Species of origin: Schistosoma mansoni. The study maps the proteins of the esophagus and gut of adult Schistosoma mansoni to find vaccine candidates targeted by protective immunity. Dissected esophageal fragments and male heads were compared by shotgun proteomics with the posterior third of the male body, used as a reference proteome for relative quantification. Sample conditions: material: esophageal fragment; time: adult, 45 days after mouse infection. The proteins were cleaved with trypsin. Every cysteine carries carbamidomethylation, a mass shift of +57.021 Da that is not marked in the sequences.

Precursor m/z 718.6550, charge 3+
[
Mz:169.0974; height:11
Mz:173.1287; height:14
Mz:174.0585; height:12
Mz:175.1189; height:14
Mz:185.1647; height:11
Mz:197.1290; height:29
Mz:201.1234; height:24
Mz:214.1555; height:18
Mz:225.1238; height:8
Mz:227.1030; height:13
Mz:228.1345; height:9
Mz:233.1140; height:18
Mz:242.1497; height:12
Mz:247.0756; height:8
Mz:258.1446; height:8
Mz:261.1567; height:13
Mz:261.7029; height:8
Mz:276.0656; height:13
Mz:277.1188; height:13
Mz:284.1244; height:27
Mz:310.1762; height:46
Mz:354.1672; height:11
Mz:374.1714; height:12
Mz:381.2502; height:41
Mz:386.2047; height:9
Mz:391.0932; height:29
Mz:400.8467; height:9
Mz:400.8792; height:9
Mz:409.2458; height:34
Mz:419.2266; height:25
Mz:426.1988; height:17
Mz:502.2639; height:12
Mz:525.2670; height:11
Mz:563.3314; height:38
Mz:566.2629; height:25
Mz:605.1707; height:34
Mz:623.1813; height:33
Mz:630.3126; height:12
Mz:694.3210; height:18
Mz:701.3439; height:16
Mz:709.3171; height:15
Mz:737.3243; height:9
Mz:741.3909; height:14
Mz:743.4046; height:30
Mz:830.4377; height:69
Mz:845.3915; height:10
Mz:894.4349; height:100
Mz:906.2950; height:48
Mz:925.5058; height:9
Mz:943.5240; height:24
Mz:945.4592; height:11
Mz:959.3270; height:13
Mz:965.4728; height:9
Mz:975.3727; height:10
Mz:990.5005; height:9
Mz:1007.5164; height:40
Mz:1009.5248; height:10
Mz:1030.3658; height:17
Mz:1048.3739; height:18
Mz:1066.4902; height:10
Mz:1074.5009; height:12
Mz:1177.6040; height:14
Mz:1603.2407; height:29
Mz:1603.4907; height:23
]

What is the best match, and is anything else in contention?
CDDMTPEGAAVISLQM[+15.9949]GTNK (99%)

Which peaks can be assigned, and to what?
894.4349 (y(8)), 830.4377 (y(8)-CH4SO), 906.2950 (b(8)), 1007.5164 (y(9)), 605.1707 (b(5)-H2O), 623.1813 (b(5)), 743.4046 (y(7)-CH4SO), 391.0932 (b(3)), 284.1244 (PEG internal), 419.2266 (y(4)), 566.2629 (y(5)), 943.5240 (y(9)-CH4SO), 1048.3739 (b(10)), 694.3210 (y(6)), 1030.3658 (b(10)-H2O), 426.1988 (PEGAA internal), 276.0656 (b(2)), 261.1567 (y(2)), 959.3270 (b(9)-H2O), 502.2639 (y(5)-CH4SO), 242.1497 (AAV internal), 525.2670 (PEGAAV internal), 990.5005 (y(9)-NH3)

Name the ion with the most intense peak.
The peak at m/z 894.4349 is y(8): the last 8 residues (SLQMGTNK), charge 1+.